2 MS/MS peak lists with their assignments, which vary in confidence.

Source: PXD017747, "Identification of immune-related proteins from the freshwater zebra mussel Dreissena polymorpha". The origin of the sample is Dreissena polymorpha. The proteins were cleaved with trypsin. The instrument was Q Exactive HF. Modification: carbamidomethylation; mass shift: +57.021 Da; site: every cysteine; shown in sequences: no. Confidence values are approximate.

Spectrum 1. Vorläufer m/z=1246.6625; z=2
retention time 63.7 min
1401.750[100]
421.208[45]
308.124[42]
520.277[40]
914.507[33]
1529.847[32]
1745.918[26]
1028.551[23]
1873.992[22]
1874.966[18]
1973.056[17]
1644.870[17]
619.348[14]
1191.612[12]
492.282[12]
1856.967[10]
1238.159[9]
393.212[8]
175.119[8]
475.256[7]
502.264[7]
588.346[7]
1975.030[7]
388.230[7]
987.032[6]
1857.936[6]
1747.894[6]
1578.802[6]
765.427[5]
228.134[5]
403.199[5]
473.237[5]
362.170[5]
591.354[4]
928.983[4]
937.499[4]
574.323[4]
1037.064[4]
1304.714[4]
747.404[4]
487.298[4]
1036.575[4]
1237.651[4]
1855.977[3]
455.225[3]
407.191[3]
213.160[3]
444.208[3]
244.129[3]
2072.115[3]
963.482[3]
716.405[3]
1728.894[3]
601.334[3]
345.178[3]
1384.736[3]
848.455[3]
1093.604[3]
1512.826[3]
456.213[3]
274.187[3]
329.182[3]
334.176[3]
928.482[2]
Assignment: SGYLVVQTDKPLYNPTQTVNVR (prob. 0.75)
Assignments:
y1: 175.119
int LV: 213.160
int VQ: 228.134
int DK: 244.129
y2: 274.187
b3: 308.124
int VQT: 329.182
int GYL: 334.176
int TDK: 345.178
y3: 388.230
a4: 393.212
b4-H2O: 403.199
b4: 421.208
int VQTD: 444.208
int QTDK: 473.237
y4: 487.298
a5: 492.282
b5-H2O: 502.264
b5: 520.277
y5: 588.346
a6: 591.354
b6-H2O: 601.334
b6: 619.348
y6: 716.405
b7: 747.404
y13^2: 765.427
b8: 848.455
y8: 914.507
y16-H2O^2: 928.482
y16-NH3^2: 928.983
y16^2: 937.499
b9: 963.482
y17^2: 987.032
y9: 1028.551
y10: 1191.612
parent-H2O^2: 1237.651
parent-NH3^2: 1238.159
y12: 1401.750
y13-NH3: 1512.826
y13: 1529.847
y14: 1644.870
y15-NH3: 1728.894
y15: 1745.918
y16-H2O: 1855.977
y16-NH3: 1856.967
y16: 1873.992
y17: 1973.056
y18: 2072.115

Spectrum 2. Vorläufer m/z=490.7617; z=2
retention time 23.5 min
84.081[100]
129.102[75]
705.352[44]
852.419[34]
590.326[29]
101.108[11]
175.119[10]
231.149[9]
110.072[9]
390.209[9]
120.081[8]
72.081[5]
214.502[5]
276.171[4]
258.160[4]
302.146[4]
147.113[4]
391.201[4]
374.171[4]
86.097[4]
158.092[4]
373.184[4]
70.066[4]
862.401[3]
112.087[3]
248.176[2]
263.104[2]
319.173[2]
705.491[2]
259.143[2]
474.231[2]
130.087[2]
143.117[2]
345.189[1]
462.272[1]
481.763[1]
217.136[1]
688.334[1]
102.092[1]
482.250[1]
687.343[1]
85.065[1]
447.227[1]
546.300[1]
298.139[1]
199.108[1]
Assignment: KFDVTASGR (prob. 0.75)
Assignments:
imm(V): 72.081
imm(K-NH3): 84.081
a1: 101.108
imm(R-NH3): 112.087
imm(F): 120.081
y1-NH3: 158.092
y1: 175.119
a2: 248.176
b2-H2O: 258.160
b2-NH3: 259.143
int FD: 263.104
b2: 276.171
y3-NH3: 302.146
y3: 319.173
b3-H2O: 373.184
b3-NH3: 374.171
y4: 390.209
b3: 391.201
y5-NH3: 474.231
parent-NH3^2: 482.250
y6: 590.326
y7-H2O: 687.343
y7: 705.352
y8: 852.419